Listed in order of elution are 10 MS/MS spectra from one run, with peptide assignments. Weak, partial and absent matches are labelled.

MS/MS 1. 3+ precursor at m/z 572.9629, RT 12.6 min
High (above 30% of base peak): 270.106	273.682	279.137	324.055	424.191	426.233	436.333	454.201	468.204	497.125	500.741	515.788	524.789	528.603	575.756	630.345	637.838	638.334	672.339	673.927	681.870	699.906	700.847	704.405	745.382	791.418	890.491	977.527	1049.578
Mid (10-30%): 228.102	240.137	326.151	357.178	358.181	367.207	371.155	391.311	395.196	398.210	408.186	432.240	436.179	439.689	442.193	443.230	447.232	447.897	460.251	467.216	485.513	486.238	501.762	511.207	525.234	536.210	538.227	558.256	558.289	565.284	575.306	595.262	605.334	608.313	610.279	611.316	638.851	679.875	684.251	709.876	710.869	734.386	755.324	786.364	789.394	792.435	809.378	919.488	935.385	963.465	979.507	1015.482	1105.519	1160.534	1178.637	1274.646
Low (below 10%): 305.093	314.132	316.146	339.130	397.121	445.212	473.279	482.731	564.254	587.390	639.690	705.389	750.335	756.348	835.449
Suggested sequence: AGVAGSPEASVSGSKGDLK - 90%
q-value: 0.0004; Observed mass: 1715.867 Da
Peak assignments:
638.334: y(13)++ M+1
637.838: y(13)++
977.527: y(10)+
890.491: y(9)+
700.847: y(15)-H2O++
745.382: y(16)++
630.345: y(6)-NH3+
524.789: y(11)++
791.418: y(8)+
704.405: y(7)+
672.339: y(14)-H2O++
515.788: y(11)-H2O++
371.155: internal GSPE
443.230: b(6)+
809.378: b(10)-H2O+
432.240: y(4)+
1274.646: y(13)+

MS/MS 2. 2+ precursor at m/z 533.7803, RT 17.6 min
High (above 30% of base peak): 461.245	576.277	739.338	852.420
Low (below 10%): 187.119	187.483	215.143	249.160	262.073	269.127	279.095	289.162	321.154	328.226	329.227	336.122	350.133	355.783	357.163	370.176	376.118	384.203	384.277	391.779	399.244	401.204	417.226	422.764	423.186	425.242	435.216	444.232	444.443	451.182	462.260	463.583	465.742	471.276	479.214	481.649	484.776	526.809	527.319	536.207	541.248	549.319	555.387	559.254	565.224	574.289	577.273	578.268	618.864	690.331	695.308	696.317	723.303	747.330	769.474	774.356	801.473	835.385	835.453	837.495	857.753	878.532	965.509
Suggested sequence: TILQSGYER - 60%
Observed mass: 1065.546 Da
Peak assignments:
739.338: y(6)+
852.420: y(7)+
965.509: y(8)+
835.385: y(7)-NH3+
370.176: y(6)++
215.143: b(2)+
328.226: b(3)+

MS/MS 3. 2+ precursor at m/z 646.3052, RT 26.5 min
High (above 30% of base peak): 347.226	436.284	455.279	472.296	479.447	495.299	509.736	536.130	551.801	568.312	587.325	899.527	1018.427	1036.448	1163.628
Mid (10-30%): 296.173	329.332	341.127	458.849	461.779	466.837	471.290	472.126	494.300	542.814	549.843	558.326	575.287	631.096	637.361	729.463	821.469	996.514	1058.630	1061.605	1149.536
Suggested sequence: unknown
Observed mass: 1290.596 Da

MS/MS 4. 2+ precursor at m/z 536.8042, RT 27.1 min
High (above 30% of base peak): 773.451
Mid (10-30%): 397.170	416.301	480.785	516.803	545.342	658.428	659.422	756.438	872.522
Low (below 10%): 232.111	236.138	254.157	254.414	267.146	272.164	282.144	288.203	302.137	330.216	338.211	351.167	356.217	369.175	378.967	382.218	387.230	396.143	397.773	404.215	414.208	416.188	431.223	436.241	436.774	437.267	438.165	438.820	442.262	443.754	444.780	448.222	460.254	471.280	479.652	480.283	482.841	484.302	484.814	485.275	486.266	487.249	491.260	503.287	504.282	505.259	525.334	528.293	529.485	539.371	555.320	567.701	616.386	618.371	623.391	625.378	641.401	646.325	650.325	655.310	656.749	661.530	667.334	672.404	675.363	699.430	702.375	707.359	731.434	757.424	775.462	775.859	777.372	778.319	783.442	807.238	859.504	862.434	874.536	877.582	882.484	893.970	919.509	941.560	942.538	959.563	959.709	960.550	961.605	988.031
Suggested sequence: (ac)-ASVDLEKLR - 99%
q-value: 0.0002; Taxon: Ovis aries; Observed mass: 1071.594 Da
Peak assignments:
773.451: y(6)+
545.342: y(4)+
658.428: y(5)+
416.301: y(3)+
872.522: y(7)+
397.170: b(4)-H2O+
756.438: y(6)-NH3+
387.230: y(6)++
959.563: y(8)+
272.164: a(3)+
942.538: y(8)-NH3+
282.144: b(3)-H2O+
480.283: y(8)++
471.280: y(8)-H2O++
302.137: internal SVD
288.203: y(2)+
641.401: y(5)-NH3+
941.560: y(8)-H2O+
528.293: p-NH3++

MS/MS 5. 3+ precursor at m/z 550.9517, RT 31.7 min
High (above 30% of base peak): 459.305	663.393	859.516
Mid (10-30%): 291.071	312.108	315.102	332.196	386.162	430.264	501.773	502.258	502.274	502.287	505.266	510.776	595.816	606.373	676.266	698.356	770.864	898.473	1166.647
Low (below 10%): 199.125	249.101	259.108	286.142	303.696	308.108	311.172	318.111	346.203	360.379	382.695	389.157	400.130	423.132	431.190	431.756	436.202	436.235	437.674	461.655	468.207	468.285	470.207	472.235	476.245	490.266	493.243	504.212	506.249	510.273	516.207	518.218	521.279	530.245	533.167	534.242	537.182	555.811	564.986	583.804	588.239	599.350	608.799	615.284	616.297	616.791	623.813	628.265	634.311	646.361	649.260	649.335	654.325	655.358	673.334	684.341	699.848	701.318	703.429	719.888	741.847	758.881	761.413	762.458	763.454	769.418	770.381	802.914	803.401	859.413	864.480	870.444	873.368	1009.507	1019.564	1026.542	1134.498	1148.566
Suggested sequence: VGVNDFC(cam)PVGFGVKR - 99%
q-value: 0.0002; Observed mass: 1649.833 Da
Peak assignments:
663.393: y(6)+
859.516: y(8)+
459.305: y(4)+
430.264: y(8)++
332.196: y(6)++
698.356: y(12)++
501.773: y(9)-NH3++
606.373: y(5)+
468.207: b(5)-NH3+
1019.564: y(9)+
303.696: y(5)++
510.273: y(9)++
615.284: b(6)-NH3+
423.132: internal DFC(cam)
646.361: y(6)-NH3+
762.458: y(7)+
583.804: y(10)++

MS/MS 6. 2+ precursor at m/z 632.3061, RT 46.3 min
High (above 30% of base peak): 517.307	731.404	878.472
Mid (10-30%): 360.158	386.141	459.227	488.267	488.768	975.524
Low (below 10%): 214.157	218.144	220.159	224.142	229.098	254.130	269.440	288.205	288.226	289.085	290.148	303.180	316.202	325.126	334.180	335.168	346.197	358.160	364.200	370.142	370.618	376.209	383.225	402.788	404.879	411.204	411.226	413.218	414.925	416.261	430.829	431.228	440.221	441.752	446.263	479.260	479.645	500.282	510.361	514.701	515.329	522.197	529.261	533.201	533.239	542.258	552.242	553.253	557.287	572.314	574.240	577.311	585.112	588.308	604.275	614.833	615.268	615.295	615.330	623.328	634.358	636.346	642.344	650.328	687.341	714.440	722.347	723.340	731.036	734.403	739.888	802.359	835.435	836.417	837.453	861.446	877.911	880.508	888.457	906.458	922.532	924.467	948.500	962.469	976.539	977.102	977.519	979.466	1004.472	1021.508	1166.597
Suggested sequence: (ac)-MDPFVDTLQR - 99%
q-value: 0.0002; Observed mass: 1262.598 Da
Peak assignments:
731.404: y(6)+
517.307: y(4)+
878.472: y(7)+
488.768: y(8)++ M+1
488.267: y(8)++
975.524: y(8)+
459.227: internal DPFV
386.141: b(3)+
479.260: y(8)-H2O++
289.085: b(2)+
431.228: y(7)-NH3++
533.201: b(4)+
500.282: y(4)-NH3+
416.261: y(3)+
303.180: y(2)+
861.446: y(7)-NH3+

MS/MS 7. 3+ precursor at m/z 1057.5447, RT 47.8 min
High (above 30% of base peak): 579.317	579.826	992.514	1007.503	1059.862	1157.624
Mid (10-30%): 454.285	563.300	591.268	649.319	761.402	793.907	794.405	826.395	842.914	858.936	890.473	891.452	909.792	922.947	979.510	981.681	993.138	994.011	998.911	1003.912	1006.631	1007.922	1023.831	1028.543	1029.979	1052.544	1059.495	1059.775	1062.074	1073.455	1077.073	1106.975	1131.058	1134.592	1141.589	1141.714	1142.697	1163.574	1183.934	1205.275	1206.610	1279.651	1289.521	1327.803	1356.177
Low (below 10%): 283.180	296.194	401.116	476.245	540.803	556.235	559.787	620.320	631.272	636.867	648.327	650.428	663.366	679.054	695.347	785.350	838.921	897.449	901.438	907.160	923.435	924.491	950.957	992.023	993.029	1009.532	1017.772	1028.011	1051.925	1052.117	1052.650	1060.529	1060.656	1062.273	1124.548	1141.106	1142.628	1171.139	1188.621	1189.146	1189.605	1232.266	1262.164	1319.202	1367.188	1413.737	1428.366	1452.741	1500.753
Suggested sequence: AYYHLLEQVAPKGDEEGIPAVVIDMSGLR - 90%
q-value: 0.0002; Observed mass: 3169.612 Da
Peak assignments:
1007.503: b(18)++
1157.624: y(11)+
579.317: y(11)++
563.300: y(5)+
979.510: y(27)+++
1077.073: y(21)++
890.473: y(8)+
761.402: b(6)+
1262.164: y(24)++
1141.106: y(22)++
620.320: a(5)+
1188.621: b(10)+
1452.741: b(13)-H2O+
648.327: b(5)+
1413.737: b(12)+
283.180: internal PKG
950.957: b(17)++
992.023: y(19)++

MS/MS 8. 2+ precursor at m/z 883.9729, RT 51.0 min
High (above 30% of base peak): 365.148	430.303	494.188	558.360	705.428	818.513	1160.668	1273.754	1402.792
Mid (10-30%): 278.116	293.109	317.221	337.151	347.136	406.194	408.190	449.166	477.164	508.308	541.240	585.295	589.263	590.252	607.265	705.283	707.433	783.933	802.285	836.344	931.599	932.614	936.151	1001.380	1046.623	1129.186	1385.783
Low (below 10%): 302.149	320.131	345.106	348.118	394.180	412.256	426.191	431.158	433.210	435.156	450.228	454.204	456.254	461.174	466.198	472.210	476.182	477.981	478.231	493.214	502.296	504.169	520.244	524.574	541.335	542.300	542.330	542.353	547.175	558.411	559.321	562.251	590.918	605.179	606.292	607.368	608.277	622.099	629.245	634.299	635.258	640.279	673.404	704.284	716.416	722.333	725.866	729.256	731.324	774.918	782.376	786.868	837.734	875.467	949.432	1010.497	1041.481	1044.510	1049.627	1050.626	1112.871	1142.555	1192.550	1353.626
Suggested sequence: M(ox)MTRENGILQLFVAK - 80% or MM(ox)TRENGILQLFVAK - 10%
Taxon: Ovis aries; Observed mass: 1765.931 Da
Peak assignments (top candidate):
818.513: y(7)+
705.428: y(6)+
931.599: y(8)+
836.344: b(7)+
317.221: y(3)+
725.866: b(12)++
1044.510: b(9)-H2O+
875.467: p-NH3++
949.432: b(8)+

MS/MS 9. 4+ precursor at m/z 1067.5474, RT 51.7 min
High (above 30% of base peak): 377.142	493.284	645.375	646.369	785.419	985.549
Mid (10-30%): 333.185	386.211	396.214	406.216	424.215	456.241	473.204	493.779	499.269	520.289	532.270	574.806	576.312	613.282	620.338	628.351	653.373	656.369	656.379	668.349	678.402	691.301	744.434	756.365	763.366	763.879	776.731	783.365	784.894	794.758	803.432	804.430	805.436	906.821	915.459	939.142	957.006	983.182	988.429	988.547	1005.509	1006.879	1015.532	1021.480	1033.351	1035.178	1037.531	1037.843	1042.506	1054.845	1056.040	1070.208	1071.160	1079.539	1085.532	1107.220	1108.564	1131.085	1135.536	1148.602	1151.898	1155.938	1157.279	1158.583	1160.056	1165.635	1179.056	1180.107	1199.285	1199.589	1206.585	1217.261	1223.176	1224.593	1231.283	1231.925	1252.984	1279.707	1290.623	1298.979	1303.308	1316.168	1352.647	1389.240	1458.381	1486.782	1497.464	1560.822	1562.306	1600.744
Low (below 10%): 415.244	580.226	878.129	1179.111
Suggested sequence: SAPSVTLFPPSTEELSTNKATVVC(cam)LINDFYPGSVNVVWK - 60%
Observed mass: 4266.160 Da
Peak assignments:
985.549: y(9)+
785.419: b(8)-H2O+
645.375: y(5)+
493.284: y(9)++
424.215: b(5)-H2O+
499.269: internal NVVW
1005.509: y(17)++
656.369: b(7)+
803.432: b(8)+
744.434: y(6)+
574.806: y(10)++
1148.602: y(10)+
628.351: y(5)-NH3+
1179.111: b(23)++

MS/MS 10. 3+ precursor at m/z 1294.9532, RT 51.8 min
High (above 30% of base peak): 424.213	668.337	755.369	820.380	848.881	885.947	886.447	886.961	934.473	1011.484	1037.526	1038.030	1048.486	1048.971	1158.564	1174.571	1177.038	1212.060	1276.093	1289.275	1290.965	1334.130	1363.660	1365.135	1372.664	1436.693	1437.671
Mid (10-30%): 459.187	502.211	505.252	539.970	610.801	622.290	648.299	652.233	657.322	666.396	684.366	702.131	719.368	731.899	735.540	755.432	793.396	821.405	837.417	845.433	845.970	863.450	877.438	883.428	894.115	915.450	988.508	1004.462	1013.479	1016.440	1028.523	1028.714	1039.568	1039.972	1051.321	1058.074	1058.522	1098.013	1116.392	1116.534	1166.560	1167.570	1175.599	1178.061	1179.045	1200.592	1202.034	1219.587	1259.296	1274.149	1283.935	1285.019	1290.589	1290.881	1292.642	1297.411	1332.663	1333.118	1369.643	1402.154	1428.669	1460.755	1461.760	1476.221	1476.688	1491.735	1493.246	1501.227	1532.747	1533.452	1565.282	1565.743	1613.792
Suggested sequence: DLDKANYLSQALQAGTVWVNC(cam)YDVFGAQSPFGGYK - 90%
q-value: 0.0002; Observed mass: 3881.838 Da
Peak assignments:
668.337: y(6)+
1289.275: p-NH3+++
755.369: y(7)+
1038.030: b(19)++ M+1
886.447: b(17)-NH3++
1212.060: y(22)++
885.947: b(17)-H2O++
1158.564: y(11)+
1436.693: b(25)++
1276.093: y(23)++
820.380: b(7)+
1037.526: b(19)++
424.213: y(4)+
1011.484: y(10)+
1372.664: y(13)+
1174.571: b(21)++
1332.663: b(12)+
1028.523: b(19)-H2O++
1219.587: b(11)+
657.322: b(6)+
1461.760: b(13)+ M+1
1613.792: y(29)++
883.428: y(8)+
915.450: b(8)-H2O+
845.433: b(16)++
1460.755: b(13)+
1491.735: b(27)-H2O++

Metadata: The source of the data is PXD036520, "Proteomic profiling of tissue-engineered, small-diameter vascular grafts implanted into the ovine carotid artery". Taxonomy: Ovis aries. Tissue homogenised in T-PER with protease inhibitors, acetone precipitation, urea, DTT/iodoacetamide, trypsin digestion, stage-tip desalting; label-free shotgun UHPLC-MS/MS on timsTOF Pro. Proteins were cut into peptides with trypsin. Instrument used: timsTOF Pro.